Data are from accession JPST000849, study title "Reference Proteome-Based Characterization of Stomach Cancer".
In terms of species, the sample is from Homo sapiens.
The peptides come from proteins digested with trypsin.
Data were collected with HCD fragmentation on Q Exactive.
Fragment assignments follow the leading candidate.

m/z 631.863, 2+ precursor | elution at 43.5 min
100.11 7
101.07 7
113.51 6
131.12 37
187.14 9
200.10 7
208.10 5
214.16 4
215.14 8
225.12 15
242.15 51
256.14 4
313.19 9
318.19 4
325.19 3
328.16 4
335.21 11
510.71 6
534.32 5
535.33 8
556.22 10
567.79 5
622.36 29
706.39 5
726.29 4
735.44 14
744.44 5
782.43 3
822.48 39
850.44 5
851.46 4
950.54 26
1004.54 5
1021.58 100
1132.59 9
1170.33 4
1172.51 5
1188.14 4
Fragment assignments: imm(Q) = 101.07, int(QA) = 200.10, a2 = 214.16, b2-NH3 = 225.12, b2 = 242.15, b3 = 313.19, y3-NH3 = 318.19, int(QAQ) = 328.16, y3 = 335.21, y5 = 535.33, y6 = 622.36, y7 = 735.44, y8 = 822.48, y9 = 950.54, y10-NH3 = 1004.54, y10 = 1021.58
Peptide matches:
* LQAQSLSTVGPR[Label:13C(6)] | 99%
Explained intensity: 69%
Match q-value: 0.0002
From protein: U4/U6.U5 tri-snRNP-associated protein 1 (SART1, O43290)
Taxon: Homo sapiens
Residues whose order the peaks leave open: L1-Q2, T8-V9, G10-R12